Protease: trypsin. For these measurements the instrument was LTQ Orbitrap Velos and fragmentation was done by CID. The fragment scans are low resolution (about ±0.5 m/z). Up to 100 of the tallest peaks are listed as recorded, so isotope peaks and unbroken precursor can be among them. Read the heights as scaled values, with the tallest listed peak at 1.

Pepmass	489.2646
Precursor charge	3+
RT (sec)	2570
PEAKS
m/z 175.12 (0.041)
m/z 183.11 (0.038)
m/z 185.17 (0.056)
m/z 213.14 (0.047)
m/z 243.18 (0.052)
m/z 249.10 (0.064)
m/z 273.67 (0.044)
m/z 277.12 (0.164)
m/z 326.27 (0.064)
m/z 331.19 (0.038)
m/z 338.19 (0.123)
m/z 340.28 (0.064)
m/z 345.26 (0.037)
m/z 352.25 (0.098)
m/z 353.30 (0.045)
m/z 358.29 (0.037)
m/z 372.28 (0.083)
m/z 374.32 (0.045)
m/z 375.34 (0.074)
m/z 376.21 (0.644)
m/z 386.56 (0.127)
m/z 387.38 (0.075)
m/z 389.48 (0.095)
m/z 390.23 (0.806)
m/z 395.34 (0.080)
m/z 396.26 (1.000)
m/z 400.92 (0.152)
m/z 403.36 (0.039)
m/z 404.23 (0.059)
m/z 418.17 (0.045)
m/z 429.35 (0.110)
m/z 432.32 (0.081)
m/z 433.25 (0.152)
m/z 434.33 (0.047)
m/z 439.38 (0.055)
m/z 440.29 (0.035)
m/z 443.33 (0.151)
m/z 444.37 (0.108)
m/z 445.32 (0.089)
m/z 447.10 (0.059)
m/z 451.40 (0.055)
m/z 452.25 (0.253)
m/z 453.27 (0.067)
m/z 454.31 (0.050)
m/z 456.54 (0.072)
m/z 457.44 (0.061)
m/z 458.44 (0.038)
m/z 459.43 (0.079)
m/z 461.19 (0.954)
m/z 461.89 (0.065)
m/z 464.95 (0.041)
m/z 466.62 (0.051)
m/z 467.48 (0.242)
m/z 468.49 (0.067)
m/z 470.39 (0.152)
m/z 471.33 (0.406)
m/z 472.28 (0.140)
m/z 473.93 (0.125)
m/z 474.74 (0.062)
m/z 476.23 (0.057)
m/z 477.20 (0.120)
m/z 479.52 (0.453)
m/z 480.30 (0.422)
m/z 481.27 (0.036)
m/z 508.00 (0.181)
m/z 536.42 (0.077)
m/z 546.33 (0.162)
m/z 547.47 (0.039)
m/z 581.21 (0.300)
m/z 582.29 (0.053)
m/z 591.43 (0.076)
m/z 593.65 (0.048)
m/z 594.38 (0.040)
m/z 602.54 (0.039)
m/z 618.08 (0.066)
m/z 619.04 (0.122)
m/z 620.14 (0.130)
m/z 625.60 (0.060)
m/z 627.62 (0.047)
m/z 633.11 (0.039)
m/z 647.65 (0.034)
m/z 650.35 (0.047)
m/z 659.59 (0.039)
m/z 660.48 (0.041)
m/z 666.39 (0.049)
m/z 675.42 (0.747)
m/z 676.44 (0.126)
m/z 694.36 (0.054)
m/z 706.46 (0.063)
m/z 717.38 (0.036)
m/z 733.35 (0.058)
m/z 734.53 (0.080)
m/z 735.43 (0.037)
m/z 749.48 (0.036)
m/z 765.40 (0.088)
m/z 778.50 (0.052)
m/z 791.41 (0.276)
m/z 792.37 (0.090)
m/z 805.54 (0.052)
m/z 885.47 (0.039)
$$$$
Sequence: HVPVIEPIEGGYR
Assignment confidence: 99%
Lower-ranked matches: none in contention
Modifications: none
Elemental formula: C67H104N18O19
Calculated mass: 1464.7725 Da
Matched intensity: 39%
Bonds covered: 9 of 12
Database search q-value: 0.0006
Neutral mass: 1464.772 Da
Residues the ladder does not order: H1-V4
Peak annotations: 175.12 [y1] | 338.19 [y2] | 395.34 [y3] | 396.26 [y7^2] | 433.25 [b4] | 434.33 [b4 iso1] | 443.33 [b8^2] | 452.25 [y4] | 453.27 [y4 iso1] | 461.19 [y8^2] | 508.00 [b9^2] | 546.33 [b5] | 547.47 [b5 iso1] | 581.21 [y5] | 582.29 [y5 iso1] | 675.42 [b6] | 676.44 [b6 iso1] | 694.36 [y6] | 791.41 [y7] | 792.37 [y7 iso1] | 885.47 [b8]